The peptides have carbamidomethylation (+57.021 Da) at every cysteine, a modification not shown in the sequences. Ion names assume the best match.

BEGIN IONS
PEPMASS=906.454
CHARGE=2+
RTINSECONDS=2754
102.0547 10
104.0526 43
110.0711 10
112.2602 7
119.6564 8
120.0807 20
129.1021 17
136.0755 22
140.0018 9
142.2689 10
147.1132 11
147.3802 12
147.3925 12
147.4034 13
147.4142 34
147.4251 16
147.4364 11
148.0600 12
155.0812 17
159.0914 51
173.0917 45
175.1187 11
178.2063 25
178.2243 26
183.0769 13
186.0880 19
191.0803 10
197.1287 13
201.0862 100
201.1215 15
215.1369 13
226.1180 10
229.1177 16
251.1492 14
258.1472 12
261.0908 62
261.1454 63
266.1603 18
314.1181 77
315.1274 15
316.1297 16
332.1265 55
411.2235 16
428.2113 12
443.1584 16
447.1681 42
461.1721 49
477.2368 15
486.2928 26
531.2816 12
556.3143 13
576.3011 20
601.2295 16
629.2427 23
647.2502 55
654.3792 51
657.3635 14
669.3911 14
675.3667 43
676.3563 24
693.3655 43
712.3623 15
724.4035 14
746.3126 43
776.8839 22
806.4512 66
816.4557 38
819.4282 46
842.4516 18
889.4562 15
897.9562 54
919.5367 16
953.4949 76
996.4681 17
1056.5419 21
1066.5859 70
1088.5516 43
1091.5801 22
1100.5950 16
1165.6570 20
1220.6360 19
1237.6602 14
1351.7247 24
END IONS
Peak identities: {"102.0547": "a1", "104.0526": "M immonium", "110.0711": "H immonium", "148.0600": "y1", "159.0914": "W immonium", "173.0917": "a2", "183.0769": "b2-H2O", "186.0880": "internal NA", "201.0862": "b2", "251.1492": "internal IH", "261.0908": "internal ME", "261.1454": "y2", "266.1603": "internal HK", "314.1181": "b3-H2O", "315.1274": "internal NAE", "316.1297": "internal EW", "332.1265": "b3", "428.2113": "internal LNAE", "443.1584": "b4-H2O", "447.1681": "internal MEW", "461.1721": "b4", "629.2427": "b5-H2O", "647.2502": "b5", "676.3563": "b11^2", "746.3126": "b6", "816.4557": "y7", "897.9562": "parent-NH3^2", "953.4949": "y8", "996.4681": "b8", "1066.5859": "y9", "1165.6570": "y10", "1220.6360": "b10-NH3", "1237.6602": "b10", "1351.7247": "b11"}
Candidate: EAMEWVIHKLNAEIE
Match confidence: high, 99%
Competing matches: none found
Modifications: none
Elemental formula: C81H126N20O25S
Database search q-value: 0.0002
Peptide ends: one end was not made by the enzyme

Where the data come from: Conditions of this sample: run type: standard; material: synthetic tryptic peptide pool. Fragmentation: HCD; instrument: Orbitrap Fusion ETD. These are synthetic peptides, not a digest.